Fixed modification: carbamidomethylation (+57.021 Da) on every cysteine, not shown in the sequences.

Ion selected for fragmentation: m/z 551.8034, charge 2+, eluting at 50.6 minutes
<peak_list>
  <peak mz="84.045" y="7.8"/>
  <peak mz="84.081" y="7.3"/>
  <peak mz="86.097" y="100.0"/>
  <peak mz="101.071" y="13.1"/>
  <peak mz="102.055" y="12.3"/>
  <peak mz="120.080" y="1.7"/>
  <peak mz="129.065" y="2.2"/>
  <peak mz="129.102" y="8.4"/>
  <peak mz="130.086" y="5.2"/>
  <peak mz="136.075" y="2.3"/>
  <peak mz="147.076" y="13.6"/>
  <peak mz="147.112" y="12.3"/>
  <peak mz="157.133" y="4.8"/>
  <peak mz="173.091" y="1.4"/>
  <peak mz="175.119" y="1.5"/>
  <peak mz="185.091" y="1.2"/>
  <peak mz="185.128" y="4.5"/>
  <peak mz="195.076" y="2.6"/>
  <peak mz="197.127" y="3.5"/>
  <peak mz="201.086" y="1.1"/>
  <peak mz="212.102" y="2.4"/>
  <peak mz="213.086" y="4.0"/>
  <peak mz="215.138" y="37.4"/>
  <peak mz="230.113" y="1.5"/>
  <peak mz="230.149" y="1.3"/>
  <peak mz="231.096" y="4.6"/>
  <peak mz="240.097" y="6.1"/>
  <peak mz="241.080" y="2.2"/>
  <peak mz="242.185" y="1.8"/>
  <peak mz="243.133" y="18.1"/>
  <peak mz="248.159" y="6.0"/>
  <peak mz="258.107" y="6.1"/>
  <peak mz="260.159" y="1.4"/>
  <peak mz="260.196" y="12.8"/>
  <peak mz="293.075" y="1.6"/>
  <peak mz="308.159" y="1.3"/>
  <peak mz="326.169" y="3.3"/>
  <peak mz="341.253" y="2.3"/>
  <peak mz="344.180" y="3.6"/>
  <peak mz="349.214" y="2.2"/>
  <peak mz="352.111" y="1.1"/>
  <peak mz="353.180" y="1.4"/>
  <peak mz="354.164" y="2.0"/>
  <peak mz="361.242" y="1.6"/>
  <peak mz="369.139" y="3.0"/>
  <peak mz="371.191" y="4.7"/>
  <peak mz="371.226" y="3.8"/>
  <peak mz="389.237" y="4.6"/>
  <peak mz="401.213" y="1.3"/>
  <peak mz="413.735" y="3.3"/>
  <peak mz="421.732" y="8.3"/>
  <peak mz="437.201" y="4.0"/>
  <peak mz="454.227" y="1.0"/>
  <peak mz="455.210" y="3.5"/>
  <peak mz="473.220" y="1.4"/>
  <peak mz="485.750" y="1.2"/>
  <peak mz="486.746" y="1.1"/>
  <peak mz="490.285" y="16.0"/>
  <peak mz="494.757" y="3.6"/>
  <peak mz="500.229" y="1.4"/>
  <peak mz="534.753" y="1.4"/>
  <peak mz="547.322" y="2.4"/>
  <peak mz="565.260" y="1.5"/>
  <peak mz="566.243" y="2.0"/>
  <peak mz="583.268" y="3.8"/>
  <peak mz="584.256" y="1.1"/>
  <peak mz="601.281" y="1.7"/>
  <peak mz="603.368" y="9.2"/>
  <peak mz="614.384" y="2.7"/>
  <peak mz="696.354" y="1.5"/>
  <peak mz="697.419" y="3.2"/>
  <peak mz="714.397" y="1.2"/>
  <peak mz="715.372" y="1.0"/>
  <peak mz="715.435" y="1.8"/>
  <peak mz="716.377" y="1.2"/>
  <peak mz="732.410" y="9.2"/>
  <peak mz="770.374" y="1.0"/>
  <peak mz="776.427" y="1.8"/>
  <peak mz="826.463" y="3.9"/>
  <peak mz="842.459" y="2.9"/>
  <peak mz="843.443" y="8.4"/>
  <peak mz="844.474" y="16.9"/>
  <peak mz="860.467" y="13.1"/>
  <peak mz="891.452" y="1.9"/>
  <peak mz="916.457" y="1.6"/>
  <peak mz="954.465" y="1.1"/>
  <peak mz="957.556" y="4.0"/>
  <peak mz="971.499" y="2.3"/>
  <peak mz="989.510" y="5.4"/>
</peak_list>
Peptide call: no confident match
Measured neutral mass: 1101.592 Da
Some peaks fit a peptide that may have been co-isolated: KLVTTATEIAG (2+), giving y2+ = 147.076, b2+ = 242.185, y3+ = 260.159, b3+ = 341.253, b6+ = 614.384, b7+ = 715.435, b8+ = 844.474, b9+ = 957.556

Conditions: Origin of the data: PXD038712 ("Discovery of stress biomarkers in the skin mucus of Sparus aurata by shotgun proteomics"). In terms of species, the sample is from Sparus aurata. Experimental condition: material: skin mucus; treatment: hypoxia. Proteins were subjected to digestion with trypsin. The instrument used was Q Exactive.